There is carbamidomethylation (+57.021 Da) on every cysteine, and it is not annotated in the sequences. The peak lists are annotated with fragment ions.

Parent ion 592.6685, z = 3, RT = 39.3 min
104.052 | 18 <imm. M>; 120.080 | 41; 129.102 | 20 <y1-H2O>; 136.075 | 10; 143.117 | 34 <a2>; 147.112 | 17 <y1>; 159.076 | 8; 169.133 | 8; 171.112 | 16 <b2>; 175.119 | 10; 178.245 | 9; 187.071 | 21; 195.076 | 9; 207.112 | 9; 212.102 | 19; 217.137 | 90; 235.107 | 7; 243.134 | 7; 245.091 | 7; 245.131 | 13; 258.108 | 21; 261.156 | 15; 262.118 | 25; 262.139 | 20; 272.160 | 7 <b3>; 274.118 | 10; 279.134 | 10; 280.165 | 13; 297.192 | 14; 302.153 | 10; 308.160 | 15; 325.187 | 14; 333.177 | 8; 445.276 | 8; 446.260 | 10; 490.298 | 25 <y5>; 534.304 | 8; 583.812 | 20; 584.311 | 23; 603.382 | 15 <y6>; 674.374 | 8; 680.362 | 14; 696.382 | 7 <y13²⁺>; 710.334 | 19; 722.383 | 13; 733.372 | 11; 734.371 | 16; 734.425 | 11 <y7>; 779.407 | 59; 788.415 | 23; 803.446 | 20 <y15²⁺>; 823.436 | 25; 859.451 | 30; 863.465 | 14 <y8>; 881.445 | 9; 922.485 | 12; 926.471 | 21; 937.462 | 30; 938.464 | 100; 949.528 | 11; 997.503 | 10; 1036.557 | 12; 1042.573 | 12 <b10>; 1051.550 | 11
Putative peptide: GLTLDKATLEMLGSAKK (confidence 99%)
Modifications: none; Calculated mass: 1774.9863 Da; Share of listed intensity explained: 19%; Bonds covered: 8 of 16; Order not shown by the fragments: G1-L2, D5-L9, G13-K16
Another precursor seems to contribute: MIGFGETIADK, 2+, precursor 591.30. Ions: 245.131 (b2) | 262.139 (y2) | 302.153 (b3) | 333.177 (y3) | 446.260 (y4) | 733.372 (y7) | 937.462 (y9)

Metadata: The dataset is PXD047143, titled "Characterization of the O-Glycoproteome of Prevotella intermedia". organism=Prevotella intermedia ATCC 25611 = DSM 20706. Recorded for this sample: strain: ATCC 25611. Peptides were produced with trypsin as the protease. For these measurements the instrument was Orbitrap Fusion Lumos.